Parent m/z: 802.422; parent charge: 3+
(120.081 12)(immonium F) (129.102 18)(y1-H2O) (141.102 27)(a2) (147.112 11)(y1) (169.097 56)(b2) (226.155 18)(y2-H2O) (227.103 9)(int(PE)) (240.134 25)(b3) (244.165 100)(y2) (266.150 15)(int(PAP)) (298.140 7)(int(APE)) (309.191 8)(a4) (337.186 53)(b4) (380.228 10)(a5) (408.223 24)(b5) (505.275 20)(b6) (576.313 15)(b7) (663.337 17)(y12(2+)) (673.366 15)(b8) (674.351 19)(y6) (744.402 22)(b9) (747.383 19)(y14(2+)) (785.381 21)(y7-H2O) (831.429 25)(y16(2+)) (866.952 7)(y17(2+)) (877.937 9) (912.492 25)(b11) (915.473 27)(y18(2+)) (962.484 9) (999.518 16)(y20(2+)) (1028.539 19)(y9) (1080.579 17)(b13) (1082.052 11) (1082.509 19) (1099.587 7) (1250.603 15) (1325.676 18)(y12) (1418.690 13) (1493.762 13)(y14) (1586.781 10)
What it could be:
  APAPAPAPAPAPAPEAPKEPAFDPK | medium, 80%
  PAAPAPAPAPAPAPEAPKEPAFDPK | very low, 15%
Measured neutral mass: 2404.244 Da

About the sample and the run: The sample derives from Homo sapiens. Sample details: material: right atrium biopsy; clinical group: mitral valve regurgitation; fraction: 1. Protease for the digest: trypsin. Run on Q Exactive, fragmented with HCD.